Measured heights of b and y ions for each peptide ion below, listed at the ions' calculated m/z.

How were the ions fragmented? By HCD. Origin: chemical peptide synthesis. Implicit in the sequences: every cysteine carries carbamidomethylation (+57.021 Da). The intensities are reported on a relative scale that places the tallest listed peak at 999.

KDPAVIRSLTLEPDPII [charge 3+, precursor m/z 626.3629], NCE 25
768.425 ... 999 <b14++>
816.951 ... 346 <b15++>
662.385 ... 323 <b12++>
873.493 ... 249 <b16++>
342.239 ... 242 <y3>
132.102 ... 127 <y1>
597.864 ... 85 <b11++>
244.129 ... 78 <b2>
541.322 ... 36 <b10++>
554.318 ... 34 <y5>
245.186 ... 29 <y2>
710.912 ... 23 <b13++>
490.798 ... 14 <b9++>
1081.636 ... 12 <b10>
1323.763 ... 10 <b12>
511.287 ... 9 <b5>
874.993 ... 8 <y16++>
1194.720 ... 7 <b11>
457.266 ... 6 <y4>
980.589 ... 6 <b9>
390.740 ... 5 <b7++>

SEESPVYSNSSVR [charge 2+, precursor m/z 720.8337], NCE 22
1008.511 ... 999 <y9>
504.759 ... 531 <y9++>
433.157 ... 507 <b4>
217.082 ... 503 <b2>
812.390 ... 384 <y7>
649.326 ... 366 <y6>
346.124 ... 283 <b3>
548.275 ... 257 <y10++>
1095.543 ... 251 <y10>
629.278 ... 164 <b6>
612.796 ... 154 <y11++>
792.341 ... 127 <b7>
1224.585 ... 126 <y11>
562.294 ... 93 <y5>
911.458 ... 68 <y8>
448.251 ... 46 <y4>
530.209 ... 45 <b5>
175.119 ... 41 <y1>
361.219 ... 32 <y3>
879.373 ... 32 <b8>
274.187 ... 19 <y2>
677.318 ... 13 <y12++>
1080.448 ... 12 <b10>
993.416 ... 10 <b9>
1266.548 ... 9 <b12>

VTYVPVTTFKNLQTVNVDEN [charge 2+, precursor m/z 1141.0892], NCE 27
364.187 ... 999 <b3>
463.255 ... 635 <b4>
1818.923 ... 620 <y16>
590.242 ... 360 <y5>
909.965 ... 306 <y16++>
201.123 ... 222 <b2>
377.130 ... 213 <y3>
1491.821 ... 186 <b13>
262.103 ... 166 <y2>
476.199 ... 161 <y4>
1622.802 ... 160 <y14>
1091.555 ... 143 <y19++>
1691.937 ... 128 <b15>
790.358 ... 123 <y7>
953.028 ... 119 <b17++>
1273.638 ... 117 <y11>
1420.707 ... 111 <y12>
1521.754 ... 103 <y13>
133.061 ... 99 <y1>
918.416 ... 90 <y8>

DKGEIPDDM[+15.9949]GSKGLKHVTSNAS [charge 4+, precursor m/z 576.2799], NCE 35
106.050 ... 999 <y1>
543.277 ... 542 <b5>
430.193 ... 478 <b4>
244.129 ... 330 <b2>
177.087 ... 226 <y2>
709.344 ... 144 <b20+++>
575.614 ... 81 <b16+++>
301.151 ... 77 <b3>
671.330 ... 64 <b19+++>
870.384 ... 60 <b8>
642.319 ... 59 <b18+++>
755.357 ... 48 <b7>
733.023 ... 47 <b21+++>
774.378 ... 36 <y15++>
880.418 ... 33 <y17++>
862.917 ... 31 <b16++>
640.330 ... 26 <b6>
608.637 ... 26 <b17+++>
794.388 ... 25 <b15++>
716.864 ... 21 <y14++>
730.340 ... 21 <b14++>
587.281 ... 15 <y17+++>

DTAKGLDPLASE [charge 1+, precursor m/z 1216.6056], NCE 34
701.346 ... 999 <b7>
516.266 ... 447 <y5>
586.320 ... 333 <b6>
473.235 ... 196 <b5>
911.483 ... 175 <b9>
982.520 ... 146 <b10>
929.494 ... 111 <y9>
416.214 ... 89 <b4>
217.082 ... 73 <b2>
1101.579 ... 68 <y11>
1069.552 ... 67 <b11>
288.119 ... 55 <b3>
631.293 ... 54 <y6>
1000.531 ... 45 <y10>
306.130 ... 43 <y3>
798.399 ... 37 <b8>
801.399 ... 25 <y8>
235.092 ... 21 <y2>
148.060 ... 20 <y1>

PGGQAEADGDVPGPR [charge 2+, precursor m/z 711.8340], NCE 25
525.314 ... 999 <y5>
883.427 ... 853 <y9>
426.246 ... 804 <y4>
1083.506 ... 727 <y11>
340.162 ... 670 <b4>
1012.469 ... 658 <y10>
697.363 ... 635 <y7>
898.354 ... 603 <b10>
540.241 ... 519 <b6>
812.390 ... 487 <y8>
411.199 ... 421 <b5>
726.305 ... 323 <b8>
997.422 ... 300 <b11>
611.278 ... 261 <b7>
212.103 ... 147 <b3>
155.081 ... 143 <b2>
1325.608 ... 117 <y14>
663.308 ... 94 <y14++>
1268.587 ... 91 <y13>
175.119 ... 84 <y1>
640.341 ... 83 <y6>
1211.565 ... 64 <y12>
634.797 ... 56 <y13++>

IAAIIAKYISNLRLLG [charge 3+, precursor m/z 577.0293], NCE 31
772.980 ... 999 <y14++>
185.128 ... 887 <b2>
808.498 ... 644 <y15++>
680.919 ... 543 <y12++>
256.166 ... 530 <b3>
772.468 ... 468 <y7>
1048.615 ... 465 <y9>
624.377 ... 350 <y11++>
885.552 ... 310 <y8>
737.461 ... 279 <y13++>
369.250 ... 251 <b4>
588.859 ... 229 <y10++>
685.436 ... 123 <y6>
1247.747 ... 121 <y11>
1176.710 ... 116 <y10>
844.529 ... 87 <b8>
458.309 ... 83 <y4>
571.393 ... 74 <y5>
770.982 ... 51 <b14++>
714.440 ... 36 <b13++>
189.123 ... 28 <y2>
1360.831 ... 26 <y12>
482.334 ... 21 <b5>
957.613 ... 14 <b9>
553.371 ... 14 <b6>
422.768 ... 9 <b8++>

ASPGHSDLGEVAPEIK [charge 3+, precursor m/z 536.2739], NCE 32
486.292 ... 999 <y4>
557.329 ... 634 <y5>
724.873 ... 426 <y14++>
159.076 ... 424 <b2>
656.398 ... 389 <y6>
260.197 ... 360 <y2>
951.417 ... 186 <b10>
842.462 ... 154 <y8>
647.836 ... 126 <y12++>
243.650 ... 125 <y4++>
147.113 ... 117 <y1>
383.180 ... 98 <b8++>
785.440 ... 80 <y7>
765.353 ... 75 <b8>
822.374 ... 65 <b9>
279.168 ... 65 <y5++>
1157.605 ... 60 <y11>
676.346 ... 54 <y13++>
389.239 ... 44 <y3>
652.269 ... 44 <b7>
768.389 ... 41 <y15++>
955.546 ... 39 <y9>
328.703 ... 31 <y6++>
1070.573 ... 30 <y10>
1050.485 ... 21 <b11>
450.210 ... 18 <b5>
411.691 ... 17 <b9++>
525.746 ... 15 <b11++>
537.242 ... 11 <b6>
1121.522 ... 7 <b12>
1351.685 ... 5 <y13>
535.790 ... 5 <y10++>
326.638 ... 4 <b7++>
313.151 ... 4 <b4>
393.224 ... 4 <y7++>
1294.664 ... 3 <y12>
421.735 ... 3 <y8++>
256.129 ... 2 <b3>
478.277 ... 2 <y9++>
1347.618 ... 2 <b14>

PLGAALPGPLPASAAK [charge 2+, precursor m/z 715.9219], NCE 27
908.520 ... 999 <y10>
523.324 ... 496 <b6>
410.240 ... 339 <b5>
339.203 ... 124 <b4>
1021.604 ... 96 <y11>
268.166 ... 81 <b3>
544.309 ... 80 <y6>
211.144 ... 67 <b2>
1220.700 ... 61 <y14>
1092.641 ... 51 <y12>
811.467 ... 47 <y9>
754.446 ... 35 <y8>
454.764 ... 27 <y10++>
620.377 ... 22 <b7>
887.535 ... 21 <b10>
1163.678 ... 15 <y13>
147.113 ... 13 <y1>
376.219 ... 10 <y4>
218.150 ... 10 <y2>
677.398 ... 10 <b8>
289.187 ... 8 <y3>
511.306 ... 7 <y11++>
1284.731 ... 6 <b15>
1213.694 ... 5 <b14>
1333.784 ... 5 <y15>
1055.625 ... 3 <b12>
610.854 ... 3 <y14++>
447.256 ... 2 <y5>

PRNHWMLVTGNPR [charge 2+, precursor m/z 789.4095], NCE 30
254.161 ... 999 <b2>
1324.658 ... 983 <y11>
1073.556 ... 644 <y9>
1210.615 ... 595 <y10>
887.477 ... 550 <y8>
272.172 ... 536 <y2>
1306.647 ... 422 <b11>
653.827 ... 407 <b11++>
175.119 ... 406 <y1>
1034.535 ... 240 <b8>
468.237 ... 237 <b7++>
505.263 ... 236 <b4>
544.284 ... 219 <y5>
756.436 ... 196 <y7>
643.352 ... 183 <y6>
702.354 ... 161 <b12++>
368.204 ... 149 <b3>
691.342 ... 133 <b5>
443.236 ... 132 <y4>

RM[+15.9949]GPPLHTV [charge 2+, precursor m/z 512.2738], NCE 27
403.211 ... 999 <b7++>
453.734 ... 831 <b8++>
668.355 ... 656 <b6>
110.071 ... 246 <imm. H>
356.193 ... 190 <y3>
219.134 ... 170 <y2>
805.414 ... 150 <b7>
278.139 ... 23 <b5++>
361.165 ... 15 <b3>
663.382 ... 14 <y6>
566.330 ... 10 <y5>
304.144 ... 9 <b2>
720.404 ... 9 <y7>
867.439 ... 9 <y8>
469.277 ... 8 <y4>
458.218 ... 8 <b4>
118.086 ... 5 <y1>

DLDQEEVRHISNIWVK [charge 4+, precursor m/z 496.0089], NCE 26
584.972 ... 999 <y14+++>
755.412 ... 172 <y12++>
746.420 ... 107 <y6>
147.113 ... 101 <y1>
546.630 ... 92 <y13+++>
229.118 ... 88 <b2>
690.891 ... 78 <y11++>
622.667 ... 61 <y15+++>
432.261 ... 49 <y3>
417.916 ... 20 <y10+++>
661.820 ... 20 <b11++>
246.181 ... 14 <y2>